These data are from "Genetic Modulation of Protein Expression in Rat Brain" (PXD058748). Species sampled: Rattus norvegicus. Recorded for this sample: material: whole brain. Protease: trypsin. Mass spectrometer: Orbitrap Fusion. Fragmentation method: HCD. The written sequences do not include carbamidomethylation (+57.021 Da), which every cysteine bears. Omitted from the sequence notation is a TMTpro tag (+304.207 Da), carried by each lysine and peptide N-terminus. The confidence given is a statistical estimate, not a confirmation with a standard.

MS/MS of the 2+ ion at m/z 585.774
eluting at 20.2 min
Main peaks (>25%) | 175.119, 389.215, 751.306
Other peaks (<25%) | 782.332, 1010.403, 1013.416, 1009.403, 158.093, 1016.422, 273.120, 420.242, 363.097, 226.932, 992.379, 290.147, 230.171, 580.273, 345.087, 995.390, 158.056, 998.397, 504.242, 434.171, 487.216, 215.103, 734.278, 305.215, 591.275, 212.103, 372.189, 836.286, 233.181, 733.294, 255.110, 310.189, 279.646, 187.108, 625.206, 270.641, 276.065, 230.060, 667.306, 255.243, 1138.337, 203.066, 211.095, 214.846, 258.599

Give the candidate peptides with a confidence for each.
DCSDVDR
Confidence: 99%
Other possibilities: none

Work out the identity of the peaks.
175.12 y1
389.22 y3
751.31 y6
782.33 b4
158.09 y1-NH3
273.12 y2-NH3
420.24 b1
363.10 CSD internal
290.15 y2
580.27 b2
345.09 CSD-H2O internal
504.24 y4
487.22 y4-NH3
215.10 DV internal
734.28 y6-NH3
305.22 cleaved tag
591.28 y5
372.19 y3-NH3
733.29 y6-H2O
187.11 DV-CO internal
667.31 b3
203.07 SD internal